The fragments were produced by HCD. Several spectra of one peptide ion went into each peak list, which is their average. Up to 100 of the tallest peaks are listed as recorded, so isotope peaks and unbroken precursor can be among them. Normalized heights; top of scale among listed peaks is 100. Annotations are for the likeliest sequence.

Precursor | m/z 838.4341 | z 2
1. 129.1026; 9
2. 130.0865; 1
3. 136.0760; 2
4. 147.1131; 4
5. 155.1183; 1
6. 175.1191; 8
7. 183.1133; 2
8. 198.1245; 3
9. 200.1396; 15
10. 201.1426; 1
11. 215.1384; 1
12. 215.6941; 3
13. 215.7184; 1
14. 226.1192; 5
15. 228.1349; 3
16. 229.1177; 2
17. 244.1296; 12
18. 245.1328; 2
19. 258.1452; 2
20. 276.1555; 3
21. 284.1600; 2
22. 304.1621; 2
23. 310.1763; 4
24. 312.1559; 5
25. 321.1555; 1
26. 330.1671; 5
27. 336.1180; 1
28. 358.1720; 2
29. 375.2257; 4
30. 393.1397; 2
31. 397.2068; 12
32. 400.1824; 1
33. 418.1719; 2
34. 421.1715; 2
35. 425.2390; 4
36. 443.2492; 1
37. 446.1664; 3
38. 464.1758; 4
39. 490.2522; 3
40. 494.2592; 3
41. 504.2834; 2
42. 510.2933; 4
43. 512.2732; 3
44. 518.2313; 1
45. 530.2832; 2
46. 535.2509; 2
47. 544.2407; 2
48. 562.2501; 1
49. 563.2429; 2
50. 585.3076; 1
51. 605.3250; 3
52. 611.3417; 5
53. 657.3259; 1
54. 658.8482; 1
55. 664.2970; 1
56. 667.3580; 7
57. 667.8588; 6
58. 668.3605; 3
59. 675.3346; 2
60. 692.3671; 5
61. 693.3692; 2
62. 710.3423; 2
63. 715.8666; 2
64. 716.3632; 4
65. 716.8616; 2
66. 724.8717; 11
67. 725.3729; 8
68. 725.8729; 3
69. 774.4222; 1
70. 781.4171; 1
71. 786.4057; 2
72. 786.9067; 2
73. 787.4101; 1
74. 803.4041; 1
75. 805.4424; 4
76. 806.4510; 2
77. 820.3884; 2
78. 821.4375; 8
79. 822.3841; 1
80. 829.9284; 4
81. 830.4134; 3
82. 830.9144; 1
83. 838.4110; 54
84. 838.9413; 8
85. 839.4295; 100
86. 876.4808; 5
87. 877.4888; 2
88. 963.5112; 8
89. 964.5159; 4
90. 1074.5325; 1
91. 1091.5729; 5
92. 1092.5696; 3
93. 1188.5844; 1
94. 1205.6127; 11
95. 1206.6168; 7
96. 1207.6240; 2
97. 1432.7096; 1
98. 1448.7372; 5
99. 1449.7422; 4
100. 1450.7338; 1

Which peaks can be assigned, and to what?
175.12,y1+
200.14,a2+
201.14,a2+ isotope
228.13,b2+
229.12,int IN(deam)
244.13,int N(deam)K
245.13,int N(deam)K isotope
304.16,y2+
312.16,int SIE-H2O
330.17,int SIE
358.17,int N(deam)KN
504.28,y4+
605.33,y5+
658.85,y12-NH3++
667.36,y12++
667.86,y12++ isotope
668.36,y12++ 2nd isotope
675.33,y6-NH3+
715.87,y13-H2O++
716.36,y13-NH3++
716.86,y13-NH3++ isotope
724.87,y13++
725.37,y13++ isotope
725.87,y13++ 2nd isotope
781.42,y14++
805.44,y7+
806.45,y7+ isotope
829.93,precursor-NH3++
876.48,y8+
877.49,y8+ isotope
963.51,y9+
964.52,y9+ isotope
1091.57,y10+
1092.57,y10+ isotope
1188.58,y11-NH3+
1205.61,y11+
1206.62,y11+ isotope
1207.62,y11+ 2nd isotope
1448.74,y13+
1449.74,y13+ isotope
1450.73,y13+ 2nd isotope

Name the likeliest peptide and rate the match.
  NIN(deam)KNQSALSTSIER: secure, 99%

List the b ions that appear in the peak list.
b2.

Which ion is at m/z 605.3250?
It is y5+ at m/z 605.3250: the last 5 residues (TSIER), charge 1+.

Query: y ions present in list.
y1, y2, y4, y5, y7, y8, y9, y10, y11, y12, y13 and y14.